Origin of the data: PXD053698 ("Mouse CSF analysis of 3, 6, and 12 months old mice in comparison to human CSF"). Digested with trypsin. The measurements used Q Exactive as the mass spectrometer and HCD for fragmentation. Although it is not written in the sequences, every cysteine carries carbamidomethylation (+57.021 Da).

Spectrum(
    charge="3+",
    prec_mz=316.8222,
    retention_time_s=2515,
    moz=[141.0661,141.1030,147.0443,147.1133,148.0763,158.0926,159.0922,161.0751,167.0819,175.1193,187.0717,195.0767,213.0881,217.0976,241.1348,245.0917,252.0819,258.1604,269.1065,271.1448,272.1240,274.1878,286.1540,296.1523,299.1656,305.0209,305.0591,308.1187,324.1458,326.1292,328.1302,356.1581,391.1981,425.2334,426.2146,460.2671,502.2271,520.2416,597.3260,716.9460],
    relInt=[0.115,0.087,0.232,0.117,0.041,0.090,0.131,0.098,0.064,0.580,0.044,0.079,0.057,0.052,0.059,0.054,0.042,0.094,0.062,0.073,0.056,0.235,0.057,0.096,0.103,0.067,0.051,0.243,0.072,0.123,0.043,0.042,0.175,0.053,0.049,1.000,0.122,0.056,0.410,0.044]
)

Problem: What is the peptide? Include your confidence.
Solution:
1. FGM[+15.9949]HWVR (98%)

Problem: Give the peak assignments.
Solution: 158.0926 y1-NH3; 159.0922 imm(W); 175.1193 y1; 258.1604 internal-WV-CO; 274.1878 y2; 286.1540 internal-WV; 296.1523 internal-HW-CO; 299.1656 y4++; 324.1458 internal-HW; 460.2671 y3; 597.3260 y4

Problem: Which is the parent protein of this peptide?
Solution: IgM heavy chain variable region (K7TGX7, Mus musculus), residues 24 to 30 (shared; other genes: 18).

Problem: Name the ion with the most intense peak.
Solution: That's y3 at m/z 460.2671, in other words the last 3 residues (WVR), charge 1+.

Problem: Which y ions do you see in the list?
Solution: y1, y2, y3 and y4.

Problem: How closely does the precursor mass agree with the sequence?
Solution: Error +1.2 ppm vs. calculated m/z 316.8218.